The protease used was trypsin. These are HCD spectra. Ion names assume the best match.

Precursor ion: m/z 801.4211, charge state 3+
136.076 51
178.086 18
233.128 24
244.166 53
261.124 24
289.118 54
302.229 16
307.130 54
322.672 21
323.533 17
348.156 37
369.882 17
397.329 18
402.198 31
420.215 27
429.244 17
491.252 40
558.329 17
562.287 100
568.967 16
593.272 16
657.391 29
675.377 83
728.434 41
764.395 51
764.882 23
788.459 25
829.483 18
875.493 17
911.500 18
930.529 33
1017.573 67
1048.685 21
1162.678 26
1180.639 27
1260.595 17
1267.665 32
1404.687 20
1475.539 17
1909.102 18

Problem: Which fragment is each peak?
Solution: 136.076 immonium Y | 178.086 a1 | 233.128 internal PY-CO | 244.166 y2 | 261.124 internal PY | 289.118 b2-H2O | 307.130 b2 | 348.156 internal SPY | 402.198 b3-H2O | 420.215 b3 | 491.252 b4 | 558.329 y5 | 562.287 b5 | 657.391 y6 | 675.377 b6 | 728.434 y7 | 764.395 y14++ | 788.459 b7 | 829.483 y8 | 875.493 b8 | 930.529 y9 | 1017.573 y10 | 1180.639 y11 | 1267.665 y12

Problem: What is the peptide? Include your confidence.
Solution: [Acetyl]-YTIAALLSPYSYSTTAVVTNPK
P(correct): 99%